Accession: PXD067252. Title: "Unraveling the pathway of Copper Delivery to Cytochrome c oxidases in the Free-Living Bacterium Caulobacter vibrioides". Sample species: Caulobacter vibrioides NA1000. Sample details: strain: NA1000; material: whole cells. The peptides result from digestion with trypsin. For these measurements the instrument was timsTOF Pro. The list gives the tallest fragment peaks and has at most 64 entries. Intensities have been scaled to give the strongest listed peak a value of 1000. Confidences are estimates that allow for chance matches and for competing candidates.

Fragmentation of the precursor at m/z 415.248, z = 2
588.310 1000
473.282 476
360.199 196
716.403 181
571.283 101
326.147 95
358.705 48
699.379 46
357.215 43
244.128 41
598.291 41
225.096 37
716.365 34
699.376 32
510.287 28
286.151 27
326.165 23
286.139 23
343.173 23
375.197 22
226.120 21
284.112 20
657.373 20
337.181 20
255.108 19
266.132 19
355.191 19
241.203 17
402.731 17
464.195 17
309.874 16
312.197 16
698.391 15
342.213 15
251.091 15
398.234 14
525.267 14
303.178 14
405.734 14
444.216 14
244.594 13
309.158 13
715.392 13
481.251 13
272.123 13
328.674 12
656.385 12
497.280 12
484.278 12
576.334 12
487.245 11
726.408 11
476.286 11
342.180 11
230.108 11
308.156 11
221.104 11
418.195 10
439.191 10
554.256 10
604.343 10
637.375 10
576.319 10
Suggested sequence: LKDIGQR
Chance of being right: 99%
Could also be: none close
Monoisotopic mass: 828.4818 Da | Share of listed intensity explained: 73% | Bond coverage: 5 of 6 | From protein: HATPase superfamily protein (CCNA_01083, A0A0H3C7A1) | Location: 543-549 | Order not shown by the fragments: Q6-R7
Assigned peaks: y5 (588.310), y4 (473.282), y3 (360.199), y6 (716.403), y5-NH3 (571.283), y6^2+ (358.705), y6-NH3 (699.379), b3 (357.215), int(KD) (244.128), b5-NH3 (510.287), y2-NH3 (286.151), int(DIG) (286.139), y3-NH3 (343.173), y6-H2O (698.391), y2 (303.178), b6-H2O (637.375)